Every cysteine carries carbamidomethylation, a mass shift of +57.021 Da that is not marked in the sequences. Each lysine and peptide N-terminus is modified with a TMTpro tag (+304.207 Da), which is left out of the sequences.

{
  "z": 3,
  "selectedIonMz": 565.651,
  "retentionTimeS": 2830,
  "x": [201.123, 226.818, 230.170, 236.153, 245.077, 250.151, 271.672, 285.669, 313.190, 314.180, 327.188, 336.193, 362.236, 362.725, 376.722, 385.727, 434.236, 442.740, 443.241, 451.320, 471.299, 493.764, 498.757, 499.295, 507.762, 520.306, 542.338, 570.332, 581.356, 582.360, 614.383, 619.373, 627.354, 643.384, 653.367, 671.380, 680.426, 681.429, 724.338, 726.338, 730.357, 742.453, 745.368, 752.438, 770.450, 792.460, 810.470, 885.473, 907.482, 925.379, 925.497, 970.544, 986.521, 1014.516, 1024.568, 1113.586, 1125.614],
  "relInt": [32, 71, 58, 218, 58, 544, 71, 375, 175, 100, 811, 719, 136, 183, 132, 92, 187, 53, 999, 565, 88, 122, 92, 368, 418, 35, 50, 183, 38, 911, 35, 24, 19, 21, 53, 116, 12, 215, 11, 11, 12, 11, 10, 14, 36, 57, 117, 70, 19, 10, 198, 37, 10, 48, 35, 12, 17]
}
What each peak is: 201.12 = internal TV | 245.08 = internal DE | 250.15 = b2++ | 285.67 = b3++ | 327.19 = b4-H2O++ | 336.19 = b4++ | 362.24 = b1 | 376.72 = b5-H2O++ | 385.73 = b5++ | 434.24 = b6-H2O++ | 443.24 = b6++ | 451.32 = y1 | 471.30 = a2 | 498.76 = b7-H2O++ | 499.30 = b2 | 507.76 = b7++ | 542.34 = a3 | 570.33 = b3 | 582.36 = y2 | 643.38 = a4 | 653.37 = b4-H2O | 671.38 = b4 | 681.43 = y3 | 742.45 = a5 | 752.44 = b5-H2O | 770.45 = b5 | 792.46 = y4-H2O | 810.47 = y4 | 885.47 = b6 | 907.48 = y5-H2O | 925.50 = y5 | 986.52 = a7 | 1014.52 = b7 | 1024.57 = y6 | 1113.59 = b8 | 1125.61 = y7
Best hit: GHATVDEVMK
Conf.: 99%
PTMs: only the fixed ones
Matched intensity: 86%
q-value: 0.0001
Protein: Disulfide interchange protein (Bd0789, Q6MPQ8)
Protein positions: 117-126
Stretches of unproven order: none

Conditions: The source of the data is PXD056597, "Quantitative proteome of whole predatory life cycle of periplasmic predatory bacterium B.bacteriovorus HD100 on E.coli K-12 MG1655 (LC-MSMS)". Species of origin: Bdellovibrio bacteriovorus HD100. Sample conditions: strain: HD100 and K-12 MG1655; material: cell pellet; genotype: wild type; medium: Ca/HEPES buffer. Proteins were subjected to digestion with trypsin. MS used: Orbitrap Fusion Lumos.